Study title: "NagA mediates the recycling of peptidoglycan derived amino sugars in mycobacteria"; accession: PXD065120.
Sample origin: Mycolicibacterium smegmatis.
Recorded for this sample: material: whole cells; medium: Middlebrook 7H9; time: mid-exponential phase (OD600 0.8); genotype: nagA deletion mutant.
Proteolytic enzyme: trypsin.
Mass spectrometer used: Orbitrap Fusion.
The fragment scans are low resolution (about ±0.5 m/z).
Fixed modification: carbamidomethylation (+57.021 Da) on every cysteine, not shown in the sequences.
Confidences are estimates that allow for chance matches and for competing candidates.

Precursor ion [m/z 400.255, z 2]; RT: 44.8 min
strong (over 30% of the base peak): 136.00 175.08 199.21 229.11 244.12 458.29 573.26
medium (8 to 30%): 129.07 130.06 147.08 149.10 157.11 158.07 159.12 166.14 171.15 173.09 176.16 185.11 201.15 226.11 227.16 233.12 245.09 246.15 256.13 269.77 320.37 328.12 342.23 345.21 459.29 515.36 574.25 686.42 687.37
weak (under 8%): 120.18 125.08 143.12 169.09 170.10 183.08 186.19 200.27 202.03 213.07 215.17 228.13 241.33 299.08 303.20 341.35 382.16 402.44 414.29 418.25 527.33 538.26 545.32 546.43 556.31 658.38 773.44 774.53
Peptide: LLDLGLR
Match confidence: medium
Could also be: IIDLVAR [very low]
More than one peptide fits the precursor and some of the fragments.
Precursor neutral mass: 798.495 Da
Peak identities, assuming the first: y1-H2O = 157.11; y1-NH3 = 158.07; y1 = 175.08; a2 = 199.21; b2 = 227.16; b3 = 342.23; y3 = 345.21; y4 = 458.29; y4 isotope = 459.29; y5-NH3 = 556.31; y5 = 573.26; y5 isotope = 574.25; y6 = 686.42; y6 isotope = 687.37